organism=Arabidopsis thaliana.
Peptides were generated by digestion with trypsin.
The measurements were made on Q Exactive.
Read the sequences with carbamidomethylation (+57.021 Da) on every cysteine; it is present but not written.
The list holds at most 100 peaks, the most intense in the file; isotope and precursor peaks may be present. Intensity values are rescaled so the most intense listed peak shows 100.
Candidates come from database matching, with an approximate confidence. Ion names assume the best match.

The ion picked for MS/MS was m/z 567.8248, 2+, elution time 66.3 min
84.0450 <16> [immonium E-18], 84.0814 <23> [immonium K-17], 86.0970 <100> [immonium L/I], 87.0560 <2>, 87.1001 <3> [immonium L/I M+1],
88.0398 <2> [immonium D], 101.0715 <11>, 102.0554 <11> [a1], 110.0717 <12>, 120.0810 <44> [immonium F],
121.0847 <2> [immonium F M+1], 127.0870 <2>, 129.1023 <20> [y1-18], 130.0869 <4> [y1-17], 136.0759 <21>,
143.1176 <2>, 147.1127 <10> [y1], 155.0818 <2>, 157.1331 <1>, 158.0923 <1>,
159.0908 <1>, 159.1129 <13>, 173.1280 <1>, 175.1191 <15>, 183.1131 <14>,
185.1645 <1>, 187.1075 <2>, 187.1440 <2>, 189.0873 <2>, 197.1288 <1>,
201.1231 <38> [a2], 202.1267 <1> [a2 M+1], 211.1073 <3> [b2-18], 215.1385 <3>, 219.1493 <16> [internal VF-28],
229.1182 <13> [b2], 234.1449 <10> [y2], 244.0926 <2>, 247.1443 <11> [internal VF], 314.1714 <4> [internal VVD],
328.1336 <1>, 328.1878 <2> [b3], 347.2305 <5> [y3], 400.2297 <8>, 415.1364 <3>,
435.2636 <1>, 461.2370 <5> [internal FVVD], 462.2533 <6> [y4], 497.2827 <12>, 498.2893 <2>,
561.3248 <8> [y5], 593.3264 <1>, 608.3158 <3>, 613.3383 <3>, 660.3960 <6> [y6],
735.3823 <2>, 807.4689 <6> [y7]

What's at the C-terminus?
Lysine (K).

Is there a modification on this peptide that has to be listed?
No.

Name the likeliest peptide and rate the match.
EVVFVVDISK
Confidence: high

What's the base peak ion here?
m/z 86.0970 is identified as immonium L/I, representing the immonium ion of leucine or isoleucine.

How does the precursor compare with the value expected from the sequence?
theoretical_mz=567.8239; error=+1.6 ppm.

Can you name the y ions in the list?
y1, y2, y3, y4, y5, y6 and y7.